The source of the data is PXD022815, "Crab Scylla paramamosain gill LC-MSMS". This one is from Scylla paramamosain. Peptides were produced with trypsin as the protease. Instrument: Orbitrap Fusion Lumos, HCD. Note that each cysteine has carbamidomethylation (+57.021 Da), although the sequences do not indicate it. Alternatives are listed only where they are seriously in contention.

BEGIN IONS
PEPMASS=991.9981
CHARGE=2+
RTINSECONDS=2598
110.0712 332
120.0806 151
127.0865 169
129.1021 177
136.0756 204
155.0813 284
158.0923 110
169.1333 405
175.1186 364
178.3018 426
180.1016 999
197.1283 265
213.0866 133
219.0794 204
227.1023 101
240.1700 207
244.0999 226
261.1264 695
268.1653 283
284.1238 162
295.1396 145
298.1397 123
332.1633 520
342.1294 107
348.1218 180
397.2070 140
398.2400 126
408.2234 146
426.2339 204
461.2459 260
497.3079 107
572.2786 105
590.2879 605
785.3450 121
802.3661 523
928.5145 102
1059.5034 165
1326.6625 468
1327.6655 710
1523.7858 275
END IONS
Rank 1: LM[Oxidation]AEPVPGISAVPDETNAR
Estimated confidence: good, 90%
Modified residues: oxidation on M2
Theoretical neutral mass: 1981.9779 Da
Intensity explained: 54%
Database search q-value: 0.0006
From protein: UBC core domain-containing protein (O3P69_007865, A0AAW0SIA7)
Position in protein: 16-34
Precursor neutral mass: 1981.982 Da
Ions assigned:
158.09 → y1-NH3
175.12 → y1
197.13 → b2-CH4SO
261.13 → b2
268.17 → b3-CH4SO
298.14 → int. AEP
332.16 → b3
342.13 → int. PDE
348.12 → int. M[Oxidation]AE
397.21 → b4-CH4SO
426.23 → int. PGISA
461.25 → y4
572.28 → y5-H2O
590.29 → y5
785.35 → y7-NH3
802.37 → y7
1059.50 → y10
1326.66 → y13
1327.67 → y13 isotope